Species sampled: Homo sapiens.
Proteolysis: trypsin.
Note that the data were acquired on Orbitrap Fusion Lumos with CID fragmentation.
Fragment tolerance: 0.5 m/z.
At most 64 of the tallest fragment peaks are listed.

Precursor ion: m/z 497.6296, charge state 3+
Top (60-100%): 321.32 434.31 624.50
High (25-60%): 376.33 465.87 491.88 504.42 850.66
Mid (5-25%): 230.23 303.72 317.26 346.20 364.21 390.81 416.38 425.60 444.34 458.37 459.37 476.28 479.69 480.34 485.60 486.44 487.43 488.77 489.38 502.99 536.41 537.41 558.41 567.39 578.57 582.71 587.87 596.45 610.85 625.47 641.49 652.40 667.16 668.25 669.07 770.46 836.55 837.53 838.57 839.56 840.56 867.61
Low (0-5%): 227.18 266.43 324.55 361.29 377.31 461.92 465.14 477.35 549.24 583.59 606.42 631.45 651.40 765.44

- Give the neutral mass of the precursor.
  1489.867 Da; that is (m/z − 1.00728) times 3.

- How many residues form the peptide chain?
  9 residues long.

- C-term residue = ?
  K (lysine).

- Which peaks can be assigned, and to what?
  376.33 is y1 +K(tmt), 504.42 is y2 +Q, 641.49 is y3 +H, 321.32 is y3++, 770.46 is y4 +E, 867.61 is y5 +P, 434.31 is y5++, 587.87 is y8++ +PPL, 317.26 is b1 +(tmt)-S, 624.50 is b4 +PPL, 361.29 is b5++ +P, 850.66 is b6 +E, 558.41 is b8++ +HQ, 487.43 is y2-NH3, 606.42 is b4-H2O, 485.60 is b7-H2O++, 491.88 is prec-H2O+++, 377.31 is y1 isotope, 625.47 is b4 isotope

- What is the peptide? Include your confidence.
  - (tmt)-SPPLPEHQK(tmt) - 0.99

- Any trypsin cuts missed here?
  No missed sites.

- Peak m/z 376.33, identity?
  The m/z 376.33 peak is y1, meaning the last residue (K), charge 1+.